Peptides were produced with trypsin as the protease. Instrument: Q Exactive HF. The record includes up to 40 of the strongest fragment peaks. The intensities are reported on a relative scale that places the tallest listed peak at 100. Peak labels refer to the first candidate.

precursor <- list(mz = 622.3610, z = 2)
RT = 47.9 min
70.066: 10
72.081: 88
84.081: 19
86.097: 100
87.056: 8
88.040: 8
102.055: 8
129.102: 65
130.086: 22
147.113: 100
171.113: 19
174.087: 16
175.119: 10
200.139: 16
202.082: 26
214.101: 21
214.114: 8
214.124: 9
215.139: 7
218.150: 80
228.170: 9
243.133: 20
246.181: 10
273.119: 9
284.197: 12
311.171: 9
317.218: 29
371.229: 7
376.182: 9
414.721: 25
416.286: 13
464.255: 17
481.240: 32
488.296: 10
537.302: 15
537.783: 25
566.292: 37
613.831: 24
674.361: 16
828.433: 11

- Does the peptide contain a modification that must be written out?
  No modification to report.

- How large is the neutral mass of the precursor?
  That works out to 1242.707 Da: (m/z − 1.00728) × 2.

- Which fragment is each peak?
  m/z 147.113: y1
m/z 218.150: y2
m/z 317.218: y3
m/z 416.286: y4
m/z 488.296: b4
m/z 828.433: b7
m/z 414.721: b7²⁺
m/z 464.255: b8²⁺
m/z 129.102: y1-H2O
m/z 130.086: y1-NH3
m/z 200.139: y2-H2O
m/z 171.113: int. VA
m/z 70.066: immonium P
m/z 72.081: immonium V
m/z 84.081: immonium K-NH3
m/z 86.097: immonium L/I
m/z 87.056: immonium N
m/z 102.055: immonium E

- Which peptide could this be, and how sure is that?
  RIFAPNEVVAK
Confidence in the match: firm
Could also be: none

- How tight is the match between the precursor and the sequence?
  Calculated m/z: 622.3615; error: -0.8 ppm.